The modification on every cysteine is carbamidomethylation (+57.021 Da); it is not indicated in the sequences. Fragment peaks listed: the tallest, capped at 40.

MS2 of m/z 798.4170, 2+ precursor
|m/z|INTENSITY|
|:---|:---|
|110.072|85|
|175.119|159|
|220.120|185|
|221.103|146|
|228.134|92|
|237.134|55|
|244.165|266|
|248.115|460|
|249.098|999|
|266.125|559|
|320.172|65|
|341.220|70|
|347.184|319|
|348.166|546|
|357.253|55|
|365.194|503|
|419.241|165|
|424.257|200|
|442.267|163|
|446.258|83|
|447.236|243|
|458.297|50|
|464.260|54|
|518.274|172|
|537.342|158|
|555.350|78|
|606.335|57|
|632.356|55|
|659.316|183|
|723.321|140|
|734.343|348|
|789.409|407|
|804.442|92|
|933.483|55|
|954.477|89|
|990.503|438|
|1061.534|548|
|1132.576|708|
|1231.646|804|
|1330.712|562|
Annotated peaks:
* 175.119 = y_1 +R
* 632.356 = y_5
* 804.442 = y_7 +TA
* 933.483 = y_8 +E
* 990.503 = y_9 +G
* 1061.534 = y_10 +A
* 1132.576 = y_11 +A
* 1231.646 = y_12 +V
* 1330.712 = y_13 +V
* 266.125 = b_2 +QH
* 365.194 = b_3 +V
* 464.260 = b_4 +V
* 606.335 = b_6 +AA
* 447.236 = b_9²⁺ +GET
* 248.115 = b_2-H2O
* 249.098 = b_2-NH3
* 347.184 = b_3-H2O
* 348.166 = b_3-NH3
* 446.258 = b_4-H2O
* 518.274 = b_5-NH3
* 789.409 = parent-H2O²⁺
* 237.134 = HV internal
* 341.220 = VVAA internal
* 110.072 = imm H
Match: QHVVAAGETAWSIAR
Confidence: firm
Chemical formula: C70H110N22O21 | Monoisotopic mass: 1594.8216 Da | Error: -1.3 ppm | Matched intensity: 77% | Bonds covered: 10 of 14 | Protein match: Peptidase M23B (Pden_2729, A1B5L9) | Protein's organism: Paracoccus denitrificans | Order taken from the database: Q1-H2, W11-A14

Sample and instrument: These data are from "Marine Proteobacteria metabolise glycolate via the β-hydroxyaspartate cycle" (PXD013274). The origin of the sample is Paracoccus denitrificans PD1222. The sample: strain: PD1222; material: cells; time: mid-exponential phase; extract: SDS lysate, tryptic peptides (SP3). Enzymatic digestion was performed using trypsin. Source instrument: Q Exactive.